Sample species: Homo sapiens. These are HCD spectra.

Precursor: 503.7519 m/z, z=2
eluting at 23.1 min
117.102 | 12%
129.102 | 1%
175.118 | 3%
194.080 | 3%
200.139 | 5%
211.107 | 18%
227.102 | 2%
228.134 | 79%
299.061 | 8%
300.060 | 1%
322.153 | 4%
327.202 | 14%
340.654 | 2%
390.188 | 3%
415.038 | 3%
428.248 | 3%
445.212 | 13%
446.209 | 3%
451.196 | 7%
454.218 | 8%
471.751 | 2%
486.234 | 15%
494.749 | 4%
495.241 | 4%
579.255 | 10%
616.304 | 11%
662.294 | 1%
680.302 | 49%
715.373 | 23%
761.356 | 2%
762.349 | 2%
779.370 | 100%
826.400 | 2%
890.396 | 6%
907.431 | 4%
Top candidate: VQVTQEM[Oxidation]R, probability 0.99
PTMs: oxidation on M7
Elemental formula: C40H71N13O15S
Calculated monoisotopic mass: 1005.4913 Da
Precursor mass error: -2.1 ppm
Explained intensity: 88%
From protein: C-Jun-amino-terminal kinase-interacting protein 3 (MAPK8IP3, Q9UPT6)
Location: 319-326
Organism: Homo sapiens
Precursor neutral mass: 1005.489 Da
Assigned peaks:
| m/z | ion |
|---|---|
| 175.118 | y1 +R |
| 322.153 | y2 +M[Oxidation] |
| 451.196 | y3 +E |
| 579.255 | y4 +Q |
| 680.302 | y5 +T |
| 340.654 | y5²⁺ |
| 779.370 | y6 +V |
| 390.188 | y6²⁺ |
| 907.431 | y7 +Q |
| 454.218 | y7²⁺ |
| 228.134 | b2 +VQ |
| 327.202 | b3 +V |
| 428.248 | b4 +T |
| 616.304 | y5-CH4SO |
| 662.294 | y5-H2O |
| 715.373 | y6-CH4SO |
| 761.356 | y6-H2O |
| 762.349 | y6-NH3 |
| 890.396 | y7-NH3 |
| 445.212 | y7-H2O²⁺ |
| 211.107 | b2-NH3 |
| 200.139 | a2 |
| 471.751 | p-CH4SO²⁺ |
| 494.749 | p-H2O²⁺ |
| 495.241 | p-NH3²⁺ |